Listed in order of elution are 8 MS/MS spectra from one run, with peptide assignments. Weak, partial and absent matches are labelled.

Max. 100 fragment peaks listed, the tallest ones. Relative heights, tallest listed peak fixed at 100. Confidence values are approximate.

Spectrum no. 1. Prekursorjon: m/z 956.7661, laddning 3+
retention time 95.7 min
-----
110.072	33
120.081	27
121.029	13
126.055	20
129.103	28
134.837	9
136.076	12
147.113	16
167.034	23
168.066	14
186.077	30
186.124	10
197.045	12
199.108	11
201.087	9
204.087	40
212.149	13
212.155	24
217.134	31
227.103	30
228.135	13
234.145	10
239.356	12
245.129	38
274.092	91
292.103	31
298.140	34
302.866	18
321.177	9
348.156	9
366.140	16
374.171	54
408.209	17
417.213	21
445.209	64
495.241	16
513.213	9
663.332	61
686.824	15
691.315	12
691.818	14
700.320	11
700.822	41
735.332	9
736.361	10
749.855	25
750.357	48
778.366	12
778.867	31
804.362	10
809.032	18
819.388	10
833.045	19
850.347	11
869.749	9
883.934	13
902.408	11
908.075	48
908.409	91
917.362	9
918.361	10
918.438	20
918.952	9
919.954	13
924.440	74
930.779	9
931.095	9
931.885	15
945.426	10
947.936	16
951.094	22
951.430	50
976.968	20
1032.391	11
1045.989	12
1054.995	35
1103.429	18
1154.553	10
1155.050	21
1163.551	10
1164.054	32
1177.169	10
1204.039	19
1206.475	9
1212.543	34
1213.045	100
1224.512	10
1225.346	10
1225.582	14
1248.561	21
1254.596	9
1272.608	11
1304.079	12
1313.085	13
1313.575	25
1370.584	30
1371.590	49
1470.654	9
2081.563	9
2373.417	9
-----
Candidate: FPEAPSC[Carbamidomethyl]SVSISHVGPIADS[Phospho]SPASSSSK, about even or FPEAPSC[Carbamidomethyl]SVSISHVGPIADSS[Phospho]PASSSSK, about even
The fragments leave the site open.
Peak assignments (top candidate): imm H = 110.072 | imm F = 120.081 | y1-H2O = 129.103 | y1 = 147.113 | a2 = 217.134 | y2 = 234.145 | b2 = 245.129 | int(PEA) = 298.140 | y3 = 321.177 | b3 = 374.171 | y4 = 408.209 | a4 = 417.213 | b4 = 445.209 | y5 = 495.241 | y7 = 663.332 | b13-H2O++ = 691.315 | b13-H2O++ M+1 = 691.818 | b13++ = 700.320 | y15++ = 735.332 | b14++ = 749.855 | y8 = 750.357 | b15++ = 778.366 | y9-H3PO4 = 819.388 | y9 = 917.362 | y9 M+1 = 918.361 | b18++ = 918.952 | parent-NH3+++ = 951.094 | parent-NH3+++ M+1 = 951.430 | y10 = 1032.391 | y11 = 1103.429 | y24-H3PO4++ = 1163.551 | y24-NH3++ = 1204.039 | y24++ = 1212.543 | y14-H3PO4 = 1272.608 | y26-NH3++ = 1304.079 | y13 = 1313.575 | y14 = 1370.584 | y14 M+1 = 1371.590

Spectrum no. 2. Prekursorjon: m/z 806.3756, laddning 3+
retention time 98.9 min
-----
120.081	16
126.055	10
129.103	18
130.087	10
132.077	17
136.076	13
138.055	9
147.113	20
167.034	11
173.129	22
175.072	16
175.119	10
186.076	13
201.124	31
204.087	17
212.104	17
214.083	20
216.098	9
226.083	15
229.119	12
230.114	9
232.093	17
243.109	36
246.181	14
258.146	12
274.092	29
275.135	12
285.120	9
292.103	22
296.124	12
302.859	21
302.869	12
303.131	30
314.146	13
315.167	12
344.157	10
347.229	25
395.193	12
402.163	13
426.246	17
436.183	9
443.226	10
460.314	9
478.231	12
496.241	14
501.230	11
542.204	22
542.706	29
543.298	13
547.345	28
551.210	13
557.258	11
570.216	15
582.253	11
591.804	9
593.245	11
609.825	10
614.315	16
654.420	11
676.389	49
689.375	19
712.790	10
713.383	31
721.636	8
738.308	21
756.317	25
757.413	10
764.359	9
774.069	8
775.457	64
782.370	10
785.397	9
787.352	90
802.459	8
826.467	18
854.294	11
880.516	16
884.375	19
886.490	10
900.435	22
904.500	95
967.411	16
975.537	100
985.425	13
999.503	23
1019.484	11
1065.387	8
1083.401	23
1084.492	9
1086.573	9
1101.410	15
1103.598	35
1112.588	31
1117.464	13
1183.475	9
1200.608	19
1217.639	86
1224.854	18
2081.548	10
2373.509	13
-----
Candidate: SSGASS[Phospho]ESVQTVNQAEVESLTVK, about even or SSGASSES[Phospho]VQTVNQAEVESLTVK, about even or SSGAS[Phospho]SESVQTVNQAEVESLTVK, less likely
The fragments leave the site open.
Peak assignments (top candidate): y1-H2O = 129.103 | y1-NH3 = 130.087 | y1 = 147.113 | b2 = 175.072 | b3-H2O = 214.083 | int(SGA) = 216.098 | b3 = 232.093 | y2 = 246.181 | a4 = 275.135 | b4-H2O = 285.120 | b4 = 303.131 | int(NQA) = 314.146 | int(SVQ) = 315.167 | y3 = 347.229 | int(QTVN) = 443.226 | y4 = 460.314 | y10-H2O++ = 543.298 | y5 = 547.345 | y6 = 676.389 | y7 = 775.457 | b9-H2O = 854.294 | y8-H2O = 886.490 | y8 = 904.500 | y9 = 975.537 | b11-H2O = 1083.401 | y10-NH3 = 1086.573 | b11 = 1101.410 | y10 = 1103.598 | y11-NH3 = 1200.608 | y11 = 1217.639

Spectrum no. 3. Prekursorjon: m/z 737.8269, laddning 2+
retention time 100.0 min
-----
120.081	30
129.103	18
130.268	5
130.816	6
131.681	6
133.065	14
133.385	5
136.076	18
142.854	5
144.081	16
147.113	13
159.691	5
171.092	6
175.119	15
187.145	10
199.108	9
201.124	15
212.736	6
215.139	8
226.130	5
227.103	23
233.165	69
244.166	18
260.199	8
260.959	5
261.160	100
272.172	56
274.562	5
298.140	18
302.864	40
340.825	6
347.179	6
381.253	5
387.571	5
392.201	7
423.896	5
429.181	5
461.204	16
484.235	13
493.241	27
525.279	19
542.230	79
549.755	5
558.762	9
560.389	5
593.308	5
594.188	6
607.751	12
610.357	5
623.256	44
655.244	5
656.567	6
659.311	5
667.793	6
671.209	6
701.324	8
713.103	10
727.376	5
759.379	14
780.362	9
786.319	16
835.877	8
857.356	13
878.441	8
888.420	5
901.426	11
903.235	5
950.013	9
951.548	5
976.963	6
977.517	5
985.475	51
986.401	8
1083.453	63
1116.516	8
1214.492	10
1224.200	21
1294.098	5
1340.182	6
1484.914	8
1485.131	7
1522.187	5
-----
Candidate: FLMPEAYPSS[Phospho]PR, highly likely or FLMPEAYPS[Phospho]SPR, less likely
The fragments leave the site open.
Peak assignments (top candidate): imm F = 120.081 | imm Y = 136.076 | y1 = 175.119 | int(PE-CO) = 199.108 | int(PE) = 227.103 | a2 = 233.165 | b2 = 261.160 | y2 = 272.172 | int(PEA) = 298.140 | b3 = 392.201 | y7++ = 429.181 | int(PEAY) = 461.204 | y9-H3PO4++ = 493.241 | y5-H3PO4 = 525.279 | y9++ = 542.230 | y10-H3PO4++ = 558.762 | y10++ = 607.751 | y5 = 623.256 | y7-H3PO4 = 759.379 | y6 = 786.319 | y7 = 857.356 | y8-H3PO4 = 888.420 | y9-H3PO4 = 985.475 | y8 = 986.401 | y9 = 1083.453 | y10-H3PO4 = 1116.516 | y10 = 1214.492

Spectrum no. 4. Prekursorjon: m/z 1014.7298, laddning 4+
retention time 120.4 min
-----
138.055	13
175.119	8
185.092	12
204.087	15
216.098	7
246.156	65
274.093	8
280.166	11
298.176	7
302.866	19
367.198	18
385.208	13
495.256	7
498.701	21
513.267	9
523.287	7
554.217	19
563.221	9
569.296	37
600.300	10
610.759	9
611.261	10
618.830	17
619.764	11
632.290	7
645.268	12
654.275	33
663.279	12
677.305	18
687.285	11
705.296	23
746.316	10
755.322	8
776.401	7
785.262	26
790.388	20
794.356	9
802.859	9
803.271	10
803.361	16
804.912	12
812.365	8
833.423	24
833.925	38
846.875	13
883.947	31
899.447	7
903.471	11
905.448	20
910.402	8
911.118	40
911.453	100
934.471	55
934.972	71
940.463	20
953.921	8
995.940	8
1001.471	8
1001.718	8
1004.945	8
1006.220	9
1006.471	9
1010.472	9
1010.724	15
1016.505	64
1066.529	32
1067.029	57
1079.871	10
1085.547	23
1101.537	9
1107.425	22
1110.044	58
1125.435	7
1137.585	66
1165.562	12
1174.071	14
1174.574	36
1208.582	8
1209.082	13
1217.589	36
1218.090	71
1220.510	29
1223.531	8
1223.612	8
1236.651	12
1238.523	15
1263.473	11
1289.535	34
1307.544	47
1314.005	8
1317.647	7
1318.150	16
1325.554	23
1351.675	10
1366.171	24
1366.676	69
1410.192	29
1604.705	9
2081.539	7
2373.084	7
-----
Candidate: EPS[Phospho]GNHTPPQLSPSLSQSTYTTGGSLDVPHIIMQGDAR, more likely than not or EPSGNHT[Phospho]PPQLSPSLSQSTYTTGGSLDVPHIIMQGDAR, less likely
The fragments leave the site open.
Peak assignments (top candidate): y1 = 175.119 | int(SP) = 185.092 | int(SQ) = 216.098 | y2 = 246.156 | int(LSP-H2O) = 280.166 | int(LSP) = 298.176 | int(LSPS) = 385.208 | int(PSLSQ) = 513.267 | int(PPQLS) = 523.287 | b10-H2O++ = 554.217 | b10++ = 563.221 | y10++ = 569.296 | int(PSLSQS) = 600.300 | b11-H2O++ = 610.759 | b11-H2O++ M+1 = 611.261 | y11++ = 618.830 | b11++ = 619.764 | b12-H2O++ = 654.275 | b12++ = 663.279 | y6 = 677.305 | b7-H3PO4 = 705.296 | b14-H2O++ = 746.316 | b14++ = 755.322 | y14++ = 776.401 | b7-H2O = 785.262 | y7 = 790.388 | b15-H2O++ = 802.859 | b7 = 803.271 | b15-H2O++ M+1 = 803.361 | y15++ = 804.912 | y16++ = 833.423 | y16++ M+1 = 833.925 | b16-NH3++ = 846.875 | y17++ = 883.947 | y8 = 903.471 | b17-H2O++ = 910.402 | y26+++ = 911.118 | y26+++ M+1 = 911.453 | y18++ = 934.471 | y18++ M+1 = 934.972 | b18-H2O++ = 953.921 | b19-NH3++ = 1004.945 | parent-NH3++++ = 1010.472 | parent-NH3++++ M+1 = 1010.724 | y20++ = 1066.529 | y20++ M+1 = 1067.029 | y21-NH3++ = 1101.537 | b10-H2O = 1107.425 | y21++ = 1110.044 | b10 = 1125.435 | y10 = 1137.585 | y22-NH3++ = 1165.562 | y22++ = 1174.071 | y22++ M+1 = 1174.574 | y23-H2O++ = 1208.582 | y23-NH3++ = 1209.082 | y23++ = 1217.589 | y23++ M+1 = 1218.090 | b11-H2O = 1220.510 | y11 = 1236.651 | b11 = 1238.523 | b12-H2O = 1307.544 | y25++ = 1317.647 | y25++ M+1 = 1318.150 | b12 = 1325.554 | y12 = 1351.675 | y26++ = 1366.171 | y26++ M+1 = 1366.676 | b15-H2O = 1604.705

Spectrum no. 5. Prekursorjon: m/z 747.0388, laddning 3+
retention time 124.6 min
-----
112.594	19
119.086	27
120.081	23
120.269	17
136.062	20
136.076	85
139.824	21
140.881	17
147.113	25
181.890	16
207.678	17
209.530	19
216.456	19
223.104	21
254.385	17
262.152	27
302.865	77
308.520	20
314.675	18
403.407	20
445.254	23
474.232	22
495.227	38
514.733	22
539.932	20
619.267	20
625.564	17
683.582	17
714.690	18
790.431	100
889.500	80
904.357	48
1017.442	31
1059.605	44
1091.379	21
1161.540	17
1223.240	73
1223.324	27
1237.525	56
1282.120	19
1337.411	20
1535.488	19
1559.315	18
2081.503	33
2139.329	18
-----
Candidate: VGS[Phospho]HITGGDIYGIVSENSLIK, about even or VGSHIT[Phospho]GGDIYGIVSENSLIK, about even
The fragments leave the site open.
Peak assignments (top candidate): imm Y = 136.076 | y1 = 147.113 | y8++ = 445.254 | b12++ = 619.267 | y7 = 790.431 | y8 = 889.500 | b9 = 904.357 | b10 = 1017.442 | y10 = 1059.605 | b12 = 1237.525

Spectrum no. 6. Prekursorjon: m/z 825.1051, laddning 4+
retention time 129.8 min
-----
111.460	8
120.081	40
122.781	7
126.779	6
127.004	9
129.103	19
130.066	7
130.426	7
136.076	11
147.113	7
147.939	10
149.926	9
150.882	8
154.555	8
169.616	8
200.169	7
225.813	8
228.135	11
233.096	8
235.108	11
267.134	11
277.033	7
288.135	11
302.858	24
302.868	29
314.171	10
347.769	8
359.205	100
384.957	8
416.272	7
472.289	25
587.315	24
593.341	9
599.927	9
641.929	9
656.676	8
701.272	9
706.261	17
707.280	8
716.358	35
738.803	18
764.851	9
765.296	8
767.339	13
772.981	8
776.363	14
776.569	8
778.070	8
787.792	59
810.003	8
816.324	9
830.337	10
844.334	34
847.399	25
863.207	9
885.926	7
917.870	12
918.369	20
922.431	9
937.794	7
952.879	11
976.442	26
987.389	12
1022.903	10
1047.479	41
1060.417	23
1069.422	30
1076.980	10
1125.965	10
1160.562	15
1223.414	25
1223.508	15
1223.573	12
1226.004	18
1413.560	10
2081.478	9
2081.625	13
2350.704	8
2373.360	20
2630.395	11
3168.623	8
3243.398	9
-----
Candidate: RTDS[Phospho]THSSNESEYIFSSEIAEMEDIPSR, less likely or RTDSTHSS[Phospho]NESEYIFSSEIAEMEDIPSR, less likely or RTDSTHS[Phospho]SNESEYIFSSEIAEMEDIPSR, less likely or RTDST[Phospho]HSSNESEYIFSSEIAEMEDIPSR, less likely
The fragments leave the site open.
Peak assignments (top candidate): imm F = 120.081 | imm Y = 136.076 | y4-NH3++ = 228.135 | int(FS) = 235.108 | int(EIA) = 314.171 | y3 = 359.205 | y4 = 472.289 | y5 = 587.315 | b12++ = 706.261 | y6 = 716.358 | b13-H3PO4++ = 738.803 | b7-H3PO4 = 767.339 | b13++ = 787.792 | b14++ = 844.334 | y7 = 847.399 | b15++ = 917.870 | b15++ M+1 = 918.369 | b16-NH3++ = 952.879 | y8 = 976.442 | y9 = 1047.479 | b18-H2O++ = 1060.417 | b18++ = 1069.422 | b19-H3PO4++ = 1076.980 | b19++ = 1125.965 | y10 = 1160.562 | b21++ = 1226.004 | b24++ = 1413.560

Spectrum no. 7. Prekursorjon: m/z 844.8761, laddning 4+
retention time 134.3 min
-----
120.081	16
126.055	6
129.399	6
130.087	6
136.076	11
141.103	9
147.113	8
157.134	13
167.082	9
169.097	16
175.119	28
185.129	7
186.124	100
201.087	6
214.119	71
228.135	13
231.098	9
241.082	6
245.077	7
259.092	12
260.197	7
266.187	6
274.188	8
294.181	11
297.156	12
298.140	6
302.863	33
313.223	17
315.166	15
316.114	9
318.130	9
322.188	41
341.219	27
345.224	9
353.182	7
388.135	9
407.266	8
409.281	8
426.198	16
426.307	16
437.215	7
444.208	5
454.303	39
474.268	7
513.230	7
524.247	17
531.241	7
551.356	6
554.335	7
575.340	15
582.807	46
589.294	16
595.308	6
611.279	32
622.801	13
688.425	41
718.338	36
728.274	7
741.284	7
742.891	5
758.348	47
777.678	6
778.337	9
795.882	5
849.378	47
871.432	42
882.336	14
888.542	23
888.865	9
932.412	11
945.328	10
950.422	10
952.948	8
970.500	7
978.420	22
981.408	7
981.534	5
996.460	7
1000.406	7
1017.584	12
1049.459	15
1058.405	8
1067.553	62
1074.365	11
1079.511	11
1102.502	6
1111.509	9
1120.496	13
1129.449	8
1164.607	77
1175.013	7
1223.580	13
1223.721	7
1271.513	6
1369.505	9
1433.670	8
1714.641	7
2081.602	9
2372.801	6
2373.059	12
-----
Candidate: LGGLLPPGGEGGPEATVVS[Phospho]DEDEAAEMEDEAVR, more likely than not or LGGLLPPGGEGGPEAT[Phospho]VVSDEDEAAEMEDEAVR, less likely
The fragments leave the site open.
Peak assignments (top candidate): y1 = 175.119 | b3 = 228.135 | y2 = 274.188 | a4 = 313.223 | b4 = 341.219 | y3 = 345.224 | a5 = 426.307 | b5 = 454.303 | y4 = 474.268 | b6 = 551.356 | y5 = 589.294 | y6 = 718.338 | y7 = 849.378 | y16-H3PO4++ = 888.865 | y8 = 978.420 | y9 = 1049.459 | y10 = 1120.496 | y20-NH3++ = 1129.449

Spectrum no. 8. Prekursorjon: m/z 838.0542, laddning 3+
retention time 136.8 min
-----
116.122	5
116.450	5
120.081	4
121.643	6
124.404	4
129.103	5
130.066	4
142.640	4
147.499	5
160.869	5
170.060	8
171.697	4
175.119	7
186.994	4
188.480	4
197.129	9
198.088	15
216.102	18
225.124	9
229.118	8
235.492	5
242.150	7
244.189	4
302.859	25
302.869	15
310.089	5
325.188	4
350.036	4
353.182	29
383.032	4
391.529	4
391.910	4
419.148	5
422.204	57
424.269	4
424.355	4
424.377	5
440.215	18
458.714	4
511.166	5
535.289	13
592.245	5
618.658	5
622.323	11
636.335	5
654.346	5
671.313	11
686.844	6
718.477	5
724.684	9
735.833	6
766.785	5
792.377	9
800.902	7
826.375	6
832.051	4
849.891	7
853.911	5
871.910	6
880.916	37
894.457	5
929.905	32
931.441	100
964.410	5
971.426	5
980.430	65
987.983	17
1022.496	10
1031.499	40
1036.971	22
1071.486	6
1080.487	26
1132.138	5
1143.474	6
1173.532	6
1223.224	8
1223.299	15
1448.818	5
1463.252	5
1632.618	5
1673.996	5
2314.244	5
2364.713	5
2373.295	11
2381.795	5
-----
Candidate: [Gln->pyro-Glu]-QLQSLTC[Carbamidomethyl]DLESLRGTNES[Phospho]LER, more likely than not or [Gln->pyro-Glu]-QLQSLTC[Carbamidomethyl]DLES[Phospho]LRGTNESLER, less likely or [Gln->pyro-Glu]-QLQSLTC[Carbamidomethyl]DLESLRGT[Phospho]NESLER, less likely
The fragments leave the site open.
Peak assignments (top candidate): y1 = 175.119 | a2 = 197.129 | b2 = 225.124 | int(DL) = 229.118 | int(LQ) = 242.150 | a3 = 325.188 | b3 = 353.182 | b4-H2O = 422.204 | b4 = 440.215 | b5-H2O = 535.289 | y11-H3PO4++ = 622.323 | b6-H2O = 636.335 | b6 = 654.346 | y11++ = 671.313 | y12-H3PO4++ = 686.844 | y12++ = 735.833 | y13++ = 792.377 | y14-H3PO4++ = 800.902 | parent-H2O+++ = 832.051 | y14++ = 849.891 | y15-H3PO4++ = 880.916 | y15++ = 929.905 | y16-H3PO4++ = 931.441 | y16-H2O++ = 971.426 | y16++ = 980.430 | y17-H3PO4++ = 987.983 | y18-H3PO4++ = 1031.499 | y17++ = 1036.971 | y18-H2O++ = 1071.486 | y18++ = 1080.487

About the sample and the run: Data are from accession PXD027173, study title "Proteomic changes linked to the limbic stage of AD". This sample is of Homo sapiens origin. Recorded for this sample: material: brain tissue, entorhinal cortex; clinical group: Alzheimer's disease (Braak stage III-IV); extract: Fe(III)-IMAC phosphopeptide enrichment. Digested with trypsin. Mass spectrometer Q Exactive HF, fragmentation HCD.